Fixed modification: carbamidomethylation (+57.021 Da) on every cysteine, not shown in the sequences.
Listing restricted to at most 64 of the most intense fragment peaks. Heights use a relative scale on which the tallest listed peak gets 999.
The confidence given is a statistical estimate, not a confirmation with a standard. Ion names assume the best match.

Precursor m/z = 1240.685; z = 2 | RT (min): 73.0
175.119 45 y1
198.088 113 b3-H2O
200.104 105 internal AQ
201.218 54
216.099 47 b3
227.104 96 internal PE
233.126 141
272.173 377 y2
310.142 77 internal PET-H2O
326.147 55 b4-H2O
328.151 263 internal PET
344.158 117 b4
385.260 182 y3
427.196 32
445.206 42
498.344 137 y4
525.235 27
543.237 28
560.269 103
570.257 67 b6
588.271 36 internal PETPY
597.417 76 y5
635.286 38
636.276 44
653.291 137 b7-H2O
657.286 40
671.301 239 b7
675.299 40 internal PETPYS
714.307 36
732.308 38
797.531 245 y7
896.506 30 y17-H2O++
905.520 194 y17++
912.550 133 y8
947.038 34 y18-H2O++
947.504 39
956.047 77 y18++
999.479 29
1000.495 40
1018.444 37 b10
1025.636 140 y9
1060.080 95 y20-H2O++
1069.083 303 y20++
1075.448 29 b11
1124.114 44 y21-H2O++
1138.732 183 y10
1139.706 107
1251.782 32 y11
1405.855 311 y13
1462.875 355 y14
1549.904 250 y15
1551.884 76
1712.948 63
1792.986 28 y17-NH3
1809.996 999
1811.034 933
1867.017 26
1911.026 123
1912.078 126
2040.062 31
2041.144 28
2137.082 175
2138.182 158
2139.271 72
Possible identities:
  GSAQPETPYSGPGLLIDSLVLLPR	99%
Modifications: none
Cleavages seen: 17 of 23
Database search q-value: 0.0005
Protein: Laminin subunit beta-2 (LAMB2, P55268)
Location: 700-723
Taxon: Homo sapiens
Stretches of unproven order: G1-A3, P5-E6, P8-Y9, P12-G13, S18-L19

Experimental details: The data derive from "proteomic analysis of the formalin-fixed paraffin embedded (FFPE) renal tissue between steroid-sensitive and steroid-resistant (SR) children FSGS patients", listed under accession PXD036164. The sample derives from Homo sapiens. Sample conditions: material: kidney biopsy, formalin-fixed paraffin-embedded; clinical group: focal segmental glomerulosclerosis (children). Digestion protease: trypsin. Instrument: Q Exactive HF; fragmentation: HCD.